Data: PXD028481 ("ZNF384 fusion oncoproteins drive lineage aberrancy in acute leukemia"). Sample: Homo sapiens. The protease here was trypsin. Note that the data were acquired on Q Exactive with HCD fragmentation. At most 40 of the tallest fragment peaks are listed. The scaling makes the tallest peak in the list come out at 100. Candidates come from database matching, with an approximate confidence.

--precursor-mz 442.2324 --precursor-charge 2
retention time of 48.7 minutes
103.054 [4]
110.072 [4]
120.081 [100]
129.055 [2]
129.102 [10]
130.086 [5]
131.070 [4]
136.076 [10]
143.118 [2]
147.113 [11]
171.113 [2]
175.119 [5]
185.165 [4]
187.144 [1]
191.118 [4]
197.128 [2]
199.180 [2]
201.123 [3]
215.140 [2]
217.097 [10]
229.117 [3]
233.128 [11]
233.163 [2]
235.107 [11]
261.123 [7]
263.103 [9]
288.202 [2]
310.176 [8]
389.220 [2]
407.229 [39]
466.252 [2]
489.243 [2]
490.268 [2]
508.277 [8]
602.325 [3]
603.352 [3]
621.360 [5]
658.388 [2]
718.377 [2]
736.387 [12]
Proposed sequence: FDLDVFK
Match probability: 95%
Formula: C43H62N8O12; Monoisotopic mass: 882.4487 Da; Error: +1.7 ppm; Cleavages seen: 4 of 6; Species: Homo sapiens; Neutral mass: 882.450 Da; Stretches of unproven order: D4-F6
Peak assignments:
103.054 [4] = n/a
110.072 [4] = n/a
120.081 [100] = immonium F
129.055 [2] = n/a
129.102 [10] = y1-H2O
130.086 [5] = y1-NH3
131.070 [4] = n/a
136.076 [10] = n/a
143.118 [2] = n/a
147.113 [11] = y1
171.113 [2] = n/a
175.119 [5] = n/a
185.165 [4] = n/a
187.144 [1] = n/a
191.118 [4] = n/a
197.128 [2] = n/a
199.180 [2] = n/a
201.123 [3] = int. DL-CO
215.140 [2] = n/a
217.097 [10] = n/a
229.117 [3] = int. DL
233.128 [11] = n/a
233.163 [2] = n/a
235.107 [11] = a2
261.123 [7] = n/a
263.103 [9] = b2
288.202 [2] = n/a
310.176 [8] = n/a
389.220 [2] = n/a
407.229 [39] = n/a
466.252 [2] = n/a
489.243 [2] = n/a
490.268 [2] = y4-H2O
508.277 [8] = y4
602.325 [3] = n/a
603.352 [3] = y5-H2O
621.360 [5] = y5
658.388 [2] = n/a
718.377 [2] = y6-H2O
736.387 [12] = y6